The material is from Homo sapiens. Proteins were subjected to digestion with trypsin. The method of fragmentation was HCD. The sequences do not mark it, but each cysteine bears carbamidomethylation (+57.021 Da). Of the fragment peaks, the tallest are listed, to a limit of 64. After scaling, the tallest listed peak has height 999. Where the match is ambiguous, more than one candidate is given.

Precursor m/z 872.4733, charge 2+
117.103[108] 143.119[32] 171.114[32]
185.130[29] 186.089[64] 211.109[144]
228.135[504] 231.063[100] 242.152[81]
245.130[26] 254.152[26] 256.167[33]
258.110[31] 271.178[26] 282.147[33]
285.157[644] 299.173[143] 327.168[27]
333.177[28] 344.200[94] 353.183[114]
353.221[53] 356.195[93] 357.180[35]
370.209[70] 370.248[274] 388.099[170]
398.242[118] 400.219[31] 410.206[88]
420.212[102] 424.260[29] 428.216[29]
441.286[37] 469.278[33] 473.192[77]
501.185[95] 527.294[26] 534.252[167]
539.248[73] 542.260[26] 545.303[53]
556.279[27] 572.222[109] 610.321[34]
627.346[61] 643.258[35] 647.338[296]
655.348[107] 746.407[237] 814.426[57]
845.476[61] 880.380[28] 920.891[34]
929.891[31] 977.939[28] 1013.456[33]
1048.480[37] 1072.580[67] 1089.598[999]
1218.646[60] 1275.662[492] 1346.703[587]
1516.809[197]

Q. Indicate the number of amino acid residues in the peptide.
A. Peptide length = 17 residues.

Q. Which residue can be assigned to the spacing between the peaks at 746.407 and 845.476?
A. The spacing comes out at 99.069. That corresponds to valine (V), residue mass 99.068.

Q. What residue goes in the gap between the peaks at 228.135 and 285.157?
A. Taking the difference yields 57.022, in agreement with glycine (G), residue mass 57.021.

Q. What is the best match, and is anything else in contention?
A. VQGIAGQ(+0.98)PFVVLNSGEK (99%)

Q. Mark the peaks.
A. y3 = 333.18 | y4 = 420.21 | y5 = 534.25 | y6 = 647.34 | y7 = 746.41 | y8 = 845.48 | y10 = 1089.60 | y10 2+ = 545.30 | y11 = 1218.65 | y12 = 1275.66 | y13 = 1346.70 | y15 = 1516.81 | b2 = 228.14 | b3 = 285.16 | b4 = 398.24 | b5 = 469.28 | b7 = 655.35 | y10-NH3 = 1072.58 | y16-NH3 2+ = 814.43 | b2-NH3 = 211.11 | a4 = 370.25 | a5 = 441.29 | a7 = 627.35 | int(GI-CO) = 143.12 | int(GI) = 171.11 | int(IA) = 185.13 | int(QG) = 186.09 | int(GIA) = 242.15 | int(PF) = 245.13 | int(AGQ(+0.98)) = 258.11 | int(QGI) = 299.17 | int(PFV) = 344.20 | int(QGIA) = 370.21